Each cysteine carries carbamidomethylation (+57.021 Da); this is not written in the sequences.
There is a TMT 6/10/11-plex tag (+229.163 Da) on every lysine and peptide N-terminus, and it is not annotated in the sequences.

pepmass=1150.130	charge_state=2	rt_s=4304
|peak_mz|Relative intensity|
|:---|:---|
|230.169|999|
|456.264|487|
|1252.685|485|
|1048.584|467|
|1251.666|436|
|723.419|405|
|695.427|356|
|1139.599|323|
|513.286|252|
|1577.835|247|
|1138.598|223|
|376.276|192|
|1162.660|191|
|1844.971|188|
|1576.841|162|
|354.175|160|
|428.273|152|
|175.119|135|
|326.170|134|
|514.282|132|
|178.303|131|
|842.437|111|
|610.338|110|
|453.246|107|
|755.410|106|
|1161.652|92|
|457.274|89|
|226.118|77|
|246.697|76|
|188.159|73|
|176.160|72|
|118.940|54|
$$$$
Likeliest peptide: PEGPLPLDIPQASPQQVQR
Probability: 99%
Modified residues: only the fixed ones
Formula: C99[13C]4H168N27[15N]O31
Calculated monoisotopic mass: 2298.2535 Da
Matched intensity: 72%
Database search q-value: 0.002
Precursor neutral mass: 2298.245 Da
Order not shown by the fragments: P1-E2, P6-D8, P10-A12, P14-Q18
Peak identities: 230.17 -> whole tag, 456.26 -> b2, 1048.58 -> b8, 1251.67 -> y11, 723.42 -> b5, 695.43 -> a5, 513.29 -> b3, 1577.84 -> y14 M+1, 1138.60 -> y10, 1576.84 -> y14, 354.18 -> int(PQQ), 428.27 -> a2, 175.12 -> y1, 326.17 -> int(PLD), 842.44 -> y7, 610.34 -> b4, 453.25 -> int(PQQV), 755.41 -> y6, 1161.65 -> b9, 226.12 -> int(PQ)

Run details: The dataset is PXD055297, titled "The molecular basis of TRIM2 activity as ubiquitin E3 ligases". The study's record names Homo sapiens and Mus musculus. Sample conditions: method: TMT isobaric labelling, high pH reversed-phase fractionation, nanoLC-MS/MS DDA; fraction: fraction 10. The peptides result from digestion with trypsin. Frag. method: HCD.